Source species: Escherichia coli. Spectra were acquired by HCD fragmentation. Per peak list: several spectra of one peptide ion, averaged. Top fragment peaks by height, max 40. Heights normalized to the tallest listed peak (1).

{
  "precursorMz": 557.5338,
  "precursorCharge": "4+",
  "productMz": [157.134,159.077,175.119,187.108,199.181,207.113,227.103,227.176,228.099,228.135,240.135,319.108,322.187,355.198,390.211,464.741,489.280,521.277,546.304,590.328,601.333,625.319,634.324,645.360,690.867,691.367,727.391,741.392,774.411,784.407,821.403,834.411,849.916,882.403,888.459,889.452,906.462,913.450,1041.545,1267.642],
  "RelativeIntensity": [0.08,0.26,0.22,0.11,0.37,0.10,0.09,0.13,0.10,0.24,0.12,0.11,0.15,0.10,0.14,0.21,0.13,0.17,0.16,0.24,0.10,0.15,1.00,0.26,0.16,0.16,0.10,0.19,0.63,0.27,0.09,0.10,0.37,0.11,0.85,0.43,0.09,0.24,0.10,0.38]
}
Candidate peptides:
1) TGVSALGC(+57.02)TLPEKEGHTVSGAR (99%)
Mods: carbamidomethylation on C8
Molecular formula: C92H155N29O33S
Theoretical neutral mass: 2226.1063 Da
Bonds covered: 15 of 21
Taxon: Escherichia coli
Annotation:
159.077,b2
175.119,y1
187.108,int. VS
227.103,int. PE
240.135,b3-H2O
319.108,int. GC(+57.02)T
355.198,int. PEK
390.211,y4
489.280,y5
521.277,y10²⁺
590.328,y6
625.319,y12-H2O²⁺
634.324,y12²⁺
690.867,y13²⁺
691.367,y13²⁺ isotope
727.391,y7
741.392,y14²⁺
784.407,y8
821.403,y15²⁺
849.916,y16²⁺
906.462,y17²⁺
913.450,y9
1041.545,y10
1267.642,y12